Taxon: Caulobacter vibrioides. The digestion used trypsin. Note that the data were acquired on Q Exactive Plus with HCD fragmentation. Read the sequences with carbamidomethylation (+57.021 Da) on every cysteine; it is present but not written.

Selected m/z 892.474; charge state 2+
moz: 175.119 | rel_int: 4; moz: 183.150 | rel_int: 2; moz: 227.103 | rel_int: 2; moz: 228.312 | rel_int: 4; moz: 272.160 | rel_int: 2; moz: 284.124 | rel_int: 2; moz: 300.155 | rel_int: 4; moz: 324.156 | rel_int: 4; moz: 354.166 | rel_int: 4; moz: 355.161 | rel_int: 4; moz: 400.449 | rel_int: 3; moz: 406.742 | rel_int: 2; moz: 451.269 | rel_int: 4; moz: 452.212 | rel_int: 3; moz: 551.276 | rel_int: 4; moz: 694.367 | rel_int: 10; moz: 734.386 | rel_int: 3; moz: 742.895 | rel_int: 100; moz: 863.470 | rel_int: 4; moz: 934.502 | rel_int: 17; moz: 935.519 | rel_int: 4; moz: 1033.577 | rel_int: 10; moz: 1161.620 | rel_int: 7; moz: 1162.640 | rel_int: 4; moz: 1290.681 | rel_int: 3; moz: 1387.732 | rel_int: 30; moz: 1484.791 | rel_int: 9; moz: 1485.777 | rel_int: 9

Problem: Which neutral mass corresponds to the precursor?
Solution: The value is 1782.933 Da, the product of (m/z − 1.00728) and 2.

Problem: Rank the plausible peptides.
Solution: ADLPPEQVANNLAYLR - 99%

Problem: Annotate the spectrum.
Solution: 742.895: y13++; 1387.732: y12; 934.502: y8; 694.367: y12++; 1033.577: y9; 1484.791: y13; 1161.620: y10; 451.269: y3; 300.155: b3; 324.156: int(PPE); 355.161: int(PEQ); 175.119: y1; 863.470: y7; 452.212: int(PPEQ); 1290.681: y11; 734.386: y13-NH3++; 227.103: int(PE); 272.160: a3

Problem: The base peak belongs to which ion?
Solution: At m/z 742.895: y13++, corresponding to the last 13 residues (PPEQVANNLAYLR), charge 2+.

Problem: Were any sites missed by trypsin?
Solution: Missed sites: 0.

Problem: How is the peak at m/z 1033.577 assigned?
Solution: m/z 1033.577 represents y9, namely the last 9 residues (VANNLAYLR), charge 1+.